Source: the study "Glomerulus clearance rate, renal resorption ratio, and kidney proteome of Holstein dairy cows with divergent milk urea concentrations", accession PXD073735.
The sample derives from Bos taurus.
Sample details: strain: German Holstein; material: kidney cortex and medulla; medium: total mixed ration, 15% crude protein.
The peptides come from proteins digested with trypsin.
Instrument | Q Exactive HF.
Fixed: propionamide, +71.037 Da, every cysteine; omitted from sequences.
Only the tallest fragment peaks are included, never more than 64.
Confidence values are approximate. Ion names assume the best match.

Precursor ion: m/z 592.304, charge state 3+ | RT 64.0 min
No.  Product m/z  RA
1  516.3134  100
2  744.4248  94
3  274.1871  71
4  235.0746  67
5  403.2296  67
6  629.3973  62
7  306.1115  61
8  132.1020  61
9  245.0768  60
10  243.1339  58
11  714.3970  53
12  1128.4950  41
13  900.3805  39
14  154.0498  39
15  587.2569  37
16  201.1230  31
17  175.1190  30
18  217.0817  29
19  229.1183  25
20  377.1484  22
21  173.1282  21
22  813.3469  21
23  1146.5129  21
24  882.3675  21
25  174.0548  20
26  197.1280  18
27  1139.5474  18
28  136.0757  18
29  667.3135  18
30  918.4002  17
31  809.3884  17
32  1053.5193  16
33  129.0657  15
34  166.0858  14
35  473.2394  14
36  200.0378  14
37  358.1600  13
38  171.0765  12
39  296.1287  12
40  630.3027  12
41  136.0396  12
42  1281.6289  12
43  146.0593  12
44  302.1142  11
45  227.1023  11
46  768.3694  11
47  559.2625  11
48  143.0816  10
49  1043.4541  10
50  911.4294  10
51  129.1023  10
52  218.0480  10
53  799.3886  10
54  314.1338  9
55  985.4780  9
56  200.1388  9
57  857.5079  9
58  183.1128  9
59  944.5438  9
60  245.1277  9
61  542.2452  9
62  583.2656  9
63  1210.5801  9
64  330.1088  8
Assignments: 173.1282 internal-SL-CO, 175.1190 y1, 183.1128 internal-SL-H2O, 201.1230 internal-SL, 217.0817 internal-ES, 227.1023 internal-PE, 229.1183 internal-LD, 243.1339 internal-LE, 274.1871 y2, 314.1338 internal-PES, 330.1088 b2-H2O, 403.2296 y3, 516.3134 y4, 542.2452 internal-PESLD, 587.2569 b4-H2O, 629.3973 y5, 630.3027 b10^2, 714.3970 y12^2, 744.4248 y6, 813.3469 b6-H2O, 857.5079 y7, 900.3805 b7-H2O, 918.4002 b7, 944.5438 y8, 1128.4950 b9-H2O, 1146.5129 b9
Best hit: EW[Dioxidation]TRPESLDLLEVR
Certainty: strong
Also possible: -
Molecular formula: C77H123N21O27; Calculated monoisotopic mass: 1773.8897 Da; Intensity explained: 55%; Bonds covered: 9 of 13; Measured neutral mass: 1773.890 Da; Order not fixed by the main ion series: E1-W2, T3-E6